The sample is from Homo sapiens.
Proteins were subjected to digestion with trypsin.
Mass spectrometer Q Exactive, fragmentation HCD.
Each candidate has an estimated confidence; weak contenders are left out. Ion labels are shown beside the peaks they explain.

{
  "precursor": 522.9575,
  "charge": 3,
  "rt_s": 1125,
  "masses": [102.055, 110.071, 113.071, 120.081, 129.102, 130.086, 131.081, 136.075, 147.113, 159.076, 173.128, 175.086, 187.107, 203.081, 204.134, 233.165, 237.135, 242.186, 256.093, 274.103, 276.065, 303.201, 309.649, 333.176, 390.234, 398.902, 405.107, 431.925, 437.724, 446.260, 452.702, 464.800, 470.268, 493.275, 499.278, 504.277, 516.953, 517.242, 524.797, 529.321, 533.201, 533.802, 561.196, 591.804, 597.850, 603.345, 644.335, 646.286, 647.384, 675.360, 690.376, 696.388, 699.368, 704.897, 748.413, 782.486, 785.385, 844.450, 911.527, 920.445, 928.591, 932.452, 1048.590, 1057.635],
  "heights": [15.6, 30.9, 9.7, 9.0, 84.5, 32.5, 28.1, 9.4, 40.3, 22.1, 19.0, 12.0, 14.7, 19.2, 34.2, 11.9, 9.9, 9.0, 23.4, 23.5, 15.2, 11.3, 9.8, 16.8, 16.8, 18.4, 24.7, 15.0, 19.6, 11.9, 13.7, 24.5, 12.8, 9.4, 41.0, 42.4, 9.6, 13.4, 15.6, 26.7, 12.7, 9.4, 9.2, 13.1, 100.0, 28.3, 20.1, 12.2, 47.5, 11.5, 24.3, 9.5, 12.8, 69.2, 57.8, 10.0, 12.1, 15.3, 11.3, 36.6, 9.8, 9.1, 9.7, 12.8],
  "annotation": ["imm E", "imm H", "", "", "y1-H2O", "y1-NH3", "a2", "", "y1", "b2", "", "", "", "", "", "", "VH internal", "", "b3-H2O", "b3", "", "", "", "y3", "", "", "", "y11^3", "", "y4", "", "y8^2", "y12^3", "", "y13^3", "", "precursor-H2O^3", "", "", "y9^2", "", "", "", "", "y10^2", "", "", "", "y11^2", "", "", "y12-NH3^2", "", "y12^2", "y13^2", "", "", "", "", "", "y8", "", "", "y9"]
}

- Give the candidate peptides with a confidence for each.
  ASDVHEVRKVLGEK, probability 0.99